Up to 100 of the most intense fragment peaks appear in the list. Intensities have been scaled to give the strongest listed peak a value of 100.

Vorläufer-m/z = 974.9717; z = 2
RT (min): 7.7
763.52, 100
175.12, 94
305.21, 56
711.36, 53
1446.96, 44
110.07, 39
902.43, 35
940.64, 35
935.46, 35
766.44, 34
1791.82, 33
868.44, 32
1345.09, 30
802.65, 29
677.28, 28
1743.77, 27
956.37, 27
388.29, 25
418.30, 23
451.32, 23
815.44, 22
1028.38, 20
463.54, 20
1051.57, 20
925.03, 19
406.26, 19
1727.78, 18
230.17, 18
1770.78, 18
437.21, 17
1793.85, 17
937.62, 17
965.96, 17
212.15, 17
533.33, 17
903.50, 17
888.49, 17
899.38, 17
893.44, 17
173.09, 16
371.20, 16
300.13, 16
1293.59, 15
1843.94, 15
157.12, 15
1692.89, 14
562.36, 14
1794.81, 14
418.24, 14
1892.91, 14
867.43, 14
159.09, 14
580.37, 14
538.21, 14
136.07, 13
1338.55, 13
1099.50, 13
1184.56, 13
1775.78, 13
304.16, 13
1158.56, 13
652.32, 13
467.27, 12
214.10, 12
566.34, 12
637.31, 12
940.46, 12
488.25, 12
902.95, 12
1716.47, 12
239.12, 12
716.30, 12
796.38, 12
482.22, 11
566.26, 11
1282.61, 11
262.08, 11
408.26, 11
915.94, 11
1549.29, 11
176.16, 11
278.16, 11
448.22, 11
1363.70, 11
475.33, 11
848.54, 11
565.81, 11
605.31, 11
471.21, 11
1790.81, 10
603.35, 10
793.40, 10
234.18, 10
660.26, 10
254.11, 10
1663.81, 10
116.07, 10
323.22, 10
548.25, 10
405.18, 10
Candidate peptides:
#1 [TMTpro]-TTC[Carbamidomethyl]EAFQLQEFDR | highly likely
Monoisotopic mass: 1947.9321 Da; Cleavages seen: 8 of 12; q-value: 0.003; Species: Homo sapiens; Precursor neutral mass: 1947.929 Da; Order not shown by the fragments: T2-C3, Q7-Q9, F11-D12
Assignments: 175.12 y1, 305.21 tag ion, 406.26 b1, 437.21 y3, 548.25 y4-H2O, 566.26 y4, 677.28 y5-NH3, 796.38 b4, 867.43 b5, 935.46 y7, 965.96 precursor-H2O++, 1282.61 y10

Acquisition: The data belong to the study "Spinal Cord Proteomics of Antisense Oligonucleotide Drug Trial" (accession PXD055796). organism=Homo sapiens. Sample details: run type: fraction series; material: spinal cord tissue; extract: high-pH reversed-phase peptide fraction; fraction: 55. Digestion of the proteins employed trypsin. Tandem mass spectra were obtained on Orbitrap Astral by means of HCD fragmentation.